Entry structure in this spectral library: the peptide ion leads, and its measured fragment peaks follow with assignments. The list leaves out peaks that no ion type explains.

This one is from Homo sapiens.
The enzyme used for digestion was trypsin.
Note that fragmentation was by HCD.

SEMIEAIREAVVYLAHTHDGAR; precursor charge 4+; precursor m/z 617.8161
[102.056,9%] [imm E] [104.053,18%] [imm M] [110.072,25%] [imm H] [136.076,27%] [imm Y] [175.119,6%] [y1]
[185.128,8%] [AI internal] [189.087,80%] [a2] [217.082,100%] [b2] [217.137,19%] [MI-CO internal] [245.132,6%] [MI internal]
[303.178,30%] [y3] [348.123,23%] [b3] [388.182,9%] [y7-H2O^2+] [397.189,15%] [y7^2+] [432.707,8%] [y8^2+]
[489.248,8%] [y9^2+] [555.262,19%] [y5] [570.782,17%] [y10^2+] [620.311,10%] [y11^2+] [620.817,11%] [y11^2+ M+1]
[627.005,17%] [y17^3+] [656.311,30%] [y6] [669.850,4%] [y12^2+] [670.018,47%] [y18^3+] [670.351,78%] [y18^3+ M+1]
[707.711,50%] [y19^3+] [751.392,86%] [y20^3+] [793.369,27%] [y7] [864.408,19%] [y8] [977.487,7%] [y9]
[1130.544,4%] [b10] [1140.555,6%] [y10]
Match confidence: 99%